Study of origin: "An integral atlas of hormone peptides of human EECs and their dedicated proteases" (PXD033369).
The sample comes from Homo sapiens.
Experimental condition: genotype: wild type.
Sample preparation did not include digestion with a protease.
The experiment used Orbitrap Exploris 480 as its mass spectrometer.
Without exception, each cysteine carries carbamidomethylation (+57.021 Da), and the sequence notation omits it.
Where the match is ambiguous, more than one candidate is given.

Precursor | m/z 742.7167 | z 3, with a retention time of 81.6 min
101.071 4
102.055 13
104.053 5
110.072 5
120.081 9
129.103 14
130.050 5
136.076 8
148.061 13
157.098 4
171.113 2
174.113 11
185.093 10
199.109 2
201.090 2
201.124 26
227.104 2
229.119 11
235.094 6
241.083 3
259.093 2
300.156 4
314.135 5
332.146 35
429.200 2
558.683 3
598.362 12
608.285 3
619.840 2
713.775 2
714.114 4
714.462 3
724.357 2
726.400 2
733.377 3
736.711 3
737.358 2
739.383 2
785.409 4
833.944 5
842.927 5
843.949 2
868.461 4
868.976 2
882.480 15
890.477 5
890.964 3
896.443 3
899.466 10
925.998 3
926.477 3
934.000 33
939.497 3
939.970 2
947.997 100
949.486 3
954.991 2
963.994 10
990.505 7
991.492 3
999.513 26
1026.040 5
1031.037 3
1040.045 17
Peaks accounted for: 148.06 (y1), 235.09 (y2), 332.15 (y3), 785.41 (y14^2), 842.93 (y15^2), 899.47 (y16^2), 963.99 (y17^2), 999.51 (y18^2), 229.12 (b2), 300.16 (b3), 429.20 (b4), 726.40 (b12^2), 882.48 (b16^2), 948.00 (b17^2), 1040.05 (b19^2), 130.05 (y1-18), 314.14 (y3-18), 890.96 (y16-17^2), 954.99 (y17-18^2), 990.51 (y18-18^2), 1031.04 (b19-18^2), 201.12 (a2), 736.71 (prec-18^3), 157.10 (internal PS-28), 185.09 (internal PS), 201.09 (internal AE), 101.07 (immonium Q), 102.06 (immonium E), 104.05 (immonium M)
Proposed peptide: DLAELDQLLRQRPSGAMPSE
Probability: 0.99
PTMs: none | Calculated monoisotopic mass: 2225.1110 Da | Mass error: +7.7 ppm | Bond coverage: 10 of 19 | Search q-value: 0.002 | Source protein: Noggin (NOG, Q13253) | Position in protein: 100-119 | Measured neutral mass: 2225.128 Da